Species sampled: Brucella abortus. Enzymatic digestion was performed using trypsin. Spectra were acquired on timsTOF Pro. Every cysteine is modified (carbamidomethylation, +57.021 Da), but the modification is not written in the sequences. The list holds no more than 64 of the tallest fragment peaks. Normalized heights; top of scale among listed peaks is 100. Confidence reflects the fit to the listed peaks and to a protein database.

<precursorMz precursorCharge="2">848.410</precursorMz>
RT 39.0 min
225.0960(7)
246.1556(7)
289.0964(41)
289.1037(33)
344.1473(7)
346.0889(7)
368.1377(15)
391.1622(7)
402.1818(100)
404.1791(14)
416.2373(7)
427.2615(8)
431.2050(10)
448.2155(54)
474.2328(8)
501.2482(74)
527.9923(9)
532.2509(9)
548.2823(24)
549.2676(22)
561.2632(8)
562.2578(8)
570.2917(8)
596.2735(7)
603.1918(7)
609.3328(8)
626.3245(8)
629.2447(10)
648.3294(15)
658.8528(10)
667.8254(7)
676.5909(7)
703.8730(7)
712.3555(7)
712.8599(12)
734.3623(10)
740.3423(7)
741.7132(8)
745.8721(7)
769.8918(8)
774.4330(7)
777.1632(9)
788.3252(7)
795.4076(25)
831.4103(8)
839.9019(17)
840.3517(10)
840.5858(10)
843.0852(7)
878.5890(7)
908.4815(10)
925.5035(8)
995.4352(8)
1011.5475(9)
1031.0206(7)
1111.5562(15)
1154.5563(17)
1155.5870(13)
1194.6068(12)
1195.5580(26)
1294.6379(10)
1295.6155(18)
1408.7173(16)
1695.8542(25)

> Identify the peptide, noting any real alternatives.
1. CQLVGDDLFVTN[Deamidated]SAR (0.90)

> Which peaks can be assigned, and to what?
246.1556 is y2; 289.0964 is b2; 344.1473 is int(DDL); 402.1818 is b3; 448.2155 is y4; 501.2482 is b4; 549.2676 is y5; 561.2632 is y10-NH3²⁺; 648.3294 is y6; 788.3252 is b7; 795.4076 is y7; 839.9019 is parent-NH3²⁺; 908.4815 is y8; 1195.5580 is y11; 1294.6379 is y12

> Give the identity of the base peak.
Peak at m/z 402.1818, assigned b3: the first 3 residues (CQL), charge 1+.

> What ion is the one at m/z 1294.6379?
Peak at m/z 1294.6379, assigned y12: the last 12 residues (VGDDLFVTNSAR), charge 1+.